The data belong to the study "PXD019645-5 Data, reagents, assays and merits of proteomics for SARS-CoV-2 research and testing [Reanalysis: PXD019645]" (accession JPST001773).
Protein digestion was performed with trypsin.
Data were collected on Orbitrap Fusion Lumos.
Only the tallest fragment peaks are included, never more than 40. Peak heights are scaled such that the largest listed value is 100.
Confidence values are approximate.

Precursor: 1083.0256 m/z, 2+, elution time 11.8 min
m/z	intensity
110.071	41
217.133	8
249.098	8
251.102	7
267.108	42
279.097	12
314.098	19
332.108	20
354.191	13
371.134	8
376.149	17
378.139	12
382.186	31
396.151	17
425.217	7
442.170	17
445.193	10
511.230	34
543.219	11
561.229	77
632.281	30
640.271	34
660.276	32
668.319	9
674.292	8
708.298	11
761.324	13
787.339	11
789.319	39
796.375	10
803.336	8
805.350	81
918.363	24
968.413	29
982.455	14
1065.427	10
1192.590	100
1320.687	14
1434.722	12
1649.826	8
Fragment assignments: 668.32 = y5 | 796.38 = y6 | 982.46 = y7 | 1192.59 = y9 | 1320.69 = y10 | 1434.72 = y11 | 1649.83 = y13 | 332.11 = b3 | 445.19 = b4 | 314.10 = b3-18
Proposed peptide: DSELASQNKPLWQC(cam)YLGR [very high, 99%]
Chemical formula: C94H145N27O30S
Theoretical neutral mass: 2164.0371 Da
Error: -0.2 ppm
Precursor neutral mass: 2164.037 Da
Residues whose order the peaks leave open: D1-E3, S6-Q7, P10-L11, C14-R18